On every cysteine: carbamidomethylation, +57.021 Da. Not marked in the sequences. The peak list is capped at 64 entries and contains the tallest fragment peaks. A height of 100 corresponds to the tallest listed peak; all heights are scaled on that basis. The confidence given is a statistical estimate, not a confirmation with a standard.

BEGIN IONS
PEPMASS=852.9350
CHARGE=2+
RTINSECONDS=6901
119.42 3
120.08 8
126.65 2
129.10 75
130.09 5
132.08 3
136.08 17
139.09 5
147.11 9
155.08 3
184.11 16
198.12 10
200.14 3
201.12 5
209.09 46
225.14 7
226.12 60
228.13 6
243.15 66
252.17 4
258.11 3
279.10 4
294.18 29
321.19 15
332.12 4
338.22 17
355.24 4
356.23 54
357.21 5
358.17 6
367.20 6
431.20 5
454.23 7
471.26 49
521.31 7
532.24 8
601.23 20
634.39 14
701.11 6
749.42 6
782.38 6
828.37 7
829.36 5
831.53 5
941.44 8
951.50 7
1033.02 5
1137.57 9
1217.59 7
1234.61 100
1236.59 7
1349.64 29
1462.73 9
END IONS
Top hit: NKIDPGEAMDINLFK (99%)
Chemical formula: C75H121N19O24S
Theoretical neutral mass: 1703.8553 Da
Precursor mass error: +0.1 ppm
Intensity explained: 76%
Bond coverage: 10 of 14
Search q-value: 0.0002
Taxon: Helicobacter pylori
Precursor neutral mass: 1703.855 Da
Assignments: 120.08 is imm. F; 129.10 is y1-H2O; 130.09 is y1-NH3; 147.11 is y1; 155.08 is internal-PG; 200.14 is internal-IN-CO; 225.14 is b2-H2O; 226.12 is b2-NH3; 228.13 is internal-IN; 243.15 is b2; 258.11 is internal-GEA; 294.18 is y2; 332.12 is internal-EAM; 338.22 is b3-H2O; 356.23 is b3; 357.21 is internal-KID; 431.20 is internal-AMDI; 454.23 is b4-NH3; 471.26 is b4; 521.31 is y4; 601.23 is internal-PGEAMD; 634.39 is y5; 749.42 is y6; 951.50 is y8; 1137.57 is y10; 1217.59 is y11-NH3; 1234.61 is y11; 1349.64 is y12; 1462.73 is y13

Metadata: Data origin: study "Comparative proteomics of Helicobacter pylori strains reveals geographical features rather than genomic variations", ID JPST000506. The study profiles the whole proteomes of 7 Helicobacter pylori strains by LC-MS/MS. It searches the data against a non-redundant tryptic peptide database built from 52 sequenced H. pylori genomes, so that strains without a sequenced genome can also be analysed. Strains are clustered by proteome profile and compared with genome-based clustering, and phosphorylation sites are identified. The sample: organism: Helicobacter pylori. The digestion used trypsin.